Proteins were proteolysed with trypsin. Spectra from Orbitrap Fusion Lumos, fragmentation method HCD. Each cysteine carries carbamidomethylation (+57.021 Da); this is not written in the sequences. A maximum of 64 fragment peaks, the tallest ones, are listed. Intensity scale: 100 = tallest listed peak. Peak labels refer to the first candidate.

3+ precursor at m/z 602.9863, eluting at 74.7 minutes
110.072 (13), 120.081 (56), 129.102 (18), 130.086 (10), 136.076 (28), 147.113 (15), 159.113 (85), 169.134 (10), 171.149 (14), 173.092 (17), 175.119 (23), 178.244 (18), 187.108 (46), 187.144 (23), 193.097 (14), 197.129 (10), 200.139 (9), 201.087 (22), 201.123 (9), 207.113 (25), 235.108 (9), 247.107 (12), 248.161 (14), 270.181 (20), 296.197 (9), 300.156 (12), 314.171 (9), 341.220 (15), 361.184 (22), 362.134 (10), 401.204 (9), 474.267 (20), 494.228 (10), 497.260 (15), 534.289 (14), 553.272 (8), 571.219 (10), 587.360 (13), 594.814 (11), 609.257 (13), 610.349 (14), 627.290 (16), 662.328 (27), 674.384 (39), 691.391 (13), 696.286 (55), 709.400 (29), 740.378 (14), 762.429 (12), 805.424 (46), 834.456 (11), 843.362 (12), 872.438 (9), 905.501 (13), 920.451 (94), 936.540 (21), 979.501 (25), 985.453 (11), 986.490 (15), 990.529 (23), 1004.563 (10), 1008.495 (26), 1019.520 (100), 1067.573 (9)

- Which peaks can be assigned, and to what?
  110.072 = imm(H), 120.081 = imm(F), 175.119 = y1, 497.260 = y4, 534.289 = y10++, 610.349 = y5, 627.290 = b5, 709.400 = y6, 740.378 = b6, 936.540 = y9, 985.453 = b9, 1067.573 = y10

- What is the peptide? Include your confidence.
  HFDVQLMGGIVLHQGR
Confidence in the match: firm, 99%
Close rivals: none in contention
Probable second peptide in the scan: SVVDMSLLGER/2 at m/z 603.32, with 187.108 = b2, 361.184 = y3, 401.204 = b4, 474.267 = y4, 674.384 = y6, 805.424 = y7, 920.451 = y8, 1019.520 = y9